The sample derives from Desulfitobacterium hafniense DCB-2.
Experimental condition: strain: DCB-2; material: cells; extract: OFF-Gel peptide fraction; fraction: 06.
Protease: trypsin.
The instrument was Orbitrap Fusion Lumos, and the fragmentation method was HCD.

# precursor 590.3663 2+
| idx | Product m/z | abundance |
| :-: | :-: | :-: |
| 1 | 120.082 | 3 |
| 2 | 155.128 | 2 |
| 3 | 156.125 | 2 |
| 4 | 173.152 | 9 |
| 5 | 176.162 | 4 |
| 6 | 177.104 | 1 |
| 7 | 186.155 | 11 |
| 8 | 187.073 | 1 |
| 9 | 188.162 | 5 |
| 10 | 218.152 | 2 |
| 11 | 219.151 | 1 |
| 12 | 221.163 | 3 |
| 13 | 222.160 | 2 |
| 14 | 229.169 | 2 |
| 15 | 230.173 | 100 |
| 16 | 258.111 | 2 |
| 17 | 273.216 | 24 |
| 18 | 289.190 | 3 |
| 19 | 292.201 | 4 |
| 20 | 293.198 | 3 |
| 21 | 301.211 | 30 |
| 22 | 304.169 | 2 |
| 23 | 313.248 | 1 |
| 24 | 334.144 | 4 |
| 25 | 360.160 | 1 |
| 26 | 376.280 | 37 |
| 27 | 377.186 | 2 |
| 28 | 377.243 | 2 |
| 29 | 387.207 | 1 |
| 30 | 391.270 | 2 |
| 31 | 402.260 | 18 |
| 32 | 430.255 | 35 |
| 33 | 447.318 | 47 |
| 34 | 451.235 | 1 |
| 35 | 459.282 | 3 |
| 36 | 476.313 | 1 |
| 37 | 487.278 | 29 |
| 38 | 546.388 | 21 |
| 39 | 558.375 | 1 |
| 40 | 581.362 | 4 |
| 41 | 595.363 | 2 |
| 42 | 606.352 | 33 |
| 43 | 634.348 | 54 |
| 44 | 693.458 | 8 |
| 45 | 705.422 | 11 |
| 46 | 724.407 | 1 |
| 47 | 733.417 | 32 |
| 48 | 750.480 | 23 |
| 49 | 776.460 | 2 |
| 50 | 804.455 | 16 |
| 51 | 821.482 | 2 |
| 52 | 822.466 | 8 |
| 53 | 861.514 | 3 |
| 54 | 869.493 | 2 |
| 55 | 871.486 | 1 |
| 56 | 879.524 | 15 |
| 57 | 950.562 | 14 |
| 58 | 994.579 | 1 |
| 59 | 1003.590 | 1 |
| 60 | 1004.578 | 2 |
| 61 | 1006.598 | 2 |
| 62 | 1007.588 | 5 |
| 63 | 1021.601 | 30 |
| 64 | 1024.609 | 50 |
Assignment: (tmt)-AEGFVAK(tmt)
Est. probability: 99%
Molecular formula: C49[13C]8H92N10[15N]2O14
Calculated monoisotopic mass: 1178.7065 Da
Share of listed intensity explained: 74%
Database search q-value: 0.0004
Observed mass: 1178.718 Da
Fragment matches: 120.08 is imm. F; 187.07 is int EG; 230.17 is whole tag; 273.22 is a1; 301.21 is b1; 304.17 is int GFV; 334.14 is int EGF; 376.28 is y1; 402.26 is a2; 430.26 is b2; 447.32 is y2; 459.28 is a3; 487.28 is b3; 546.39 is y3; 581.36 is precursor-H2O++; 606.35 is a4; 634.35 is b4; 693.46 is y4; 705.42 is a5; 733.42 is b5; 750.48 is y5; 776.46 is a6; 804.46 is b6; 861.51 is y6-H2O; 879.52 is y6